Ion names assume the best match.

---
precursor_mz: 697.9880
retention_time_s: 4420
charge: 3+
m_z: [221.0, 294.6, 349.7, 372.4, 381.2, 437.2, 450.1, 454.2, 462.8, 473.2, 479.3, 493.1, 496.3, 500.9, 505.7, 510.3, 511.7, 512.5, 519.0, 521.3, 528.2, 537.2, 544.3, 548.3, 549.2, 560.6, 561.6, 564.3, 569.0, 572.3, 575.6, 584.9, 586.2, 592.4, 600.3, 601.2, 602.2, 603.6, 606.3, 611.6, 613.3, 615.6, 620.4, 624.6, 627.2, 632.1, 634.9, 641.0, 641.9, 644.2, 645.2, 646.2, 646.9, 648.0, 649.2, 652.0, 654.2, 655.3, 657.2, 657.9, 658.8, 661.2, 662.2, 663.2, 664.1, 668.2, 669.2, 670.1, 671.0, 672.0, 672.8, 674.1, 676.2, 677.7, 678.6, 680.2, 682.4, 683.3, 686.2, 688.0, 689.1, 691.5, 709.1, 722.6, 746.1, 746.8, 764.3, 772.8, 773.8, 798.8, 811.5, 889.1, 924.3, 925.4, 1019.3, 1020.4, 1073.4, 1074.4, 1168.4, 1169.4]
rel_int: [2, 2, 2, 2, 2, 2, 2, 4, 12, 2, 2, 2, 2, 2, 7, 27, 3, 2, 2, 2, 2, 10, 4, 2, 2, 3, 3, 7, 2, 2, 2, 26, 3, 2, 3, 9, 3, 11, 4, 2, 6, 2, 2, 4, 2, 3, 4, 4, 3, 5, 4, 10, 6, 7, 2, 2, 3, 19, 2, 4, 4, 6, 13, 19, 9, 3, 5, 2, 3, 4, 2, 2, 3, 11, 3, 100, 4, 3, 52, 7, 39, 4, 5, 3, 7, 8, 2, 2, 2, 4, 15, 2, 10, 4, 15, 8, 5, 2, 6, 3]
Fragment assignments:
* 544.3 = y4
* 1019.3 = y8
* 510.3 = y8++
* 1168.4 = y9 +C(mmts)
* 584.9 = y9++
* 601.2 = b5
* 924.3 = b8 +PLL
* 462.8 = b8++
* 1073.4 = b9 +C(mmts)
* 537.2 = b9++
* 655.3 = y5-NH3
* 680.2 = b6-H2O
* 602.2 = b5 M+1
* 925.4 = b8 M+1
* 1020.4 = y8 M+1
* 1074.4 = b9 M+1
* 1169.4 = y9 M+1
Best match: SQQQEPLLC(mmts)PSYQSYFK
Conf.: 0.90
Modifications: methylthio (MMTS) blocking on C9 | Molecular formula: C93H138N22O29S2 | Precursor mass error: -0.9 ppm | Intensity explained: 39% | Cleavages seen: 4 of 16 | Measured neutral mass: 2090.942 Da

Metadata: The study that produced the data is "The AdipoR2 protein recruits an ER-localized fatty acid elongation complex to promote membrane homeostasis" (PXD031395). Species listed for the study: Caenorhabditis elegans and Homo sapiens. Sample details: material: whole worms; extract: anti-HA immunoprecipitate; method: Orbitrap Fusion, CID ion trap. The proteins were cleaved with trypsin. Fragmentation was done with CID. Fragment m/z values are accurate only to about 0.5.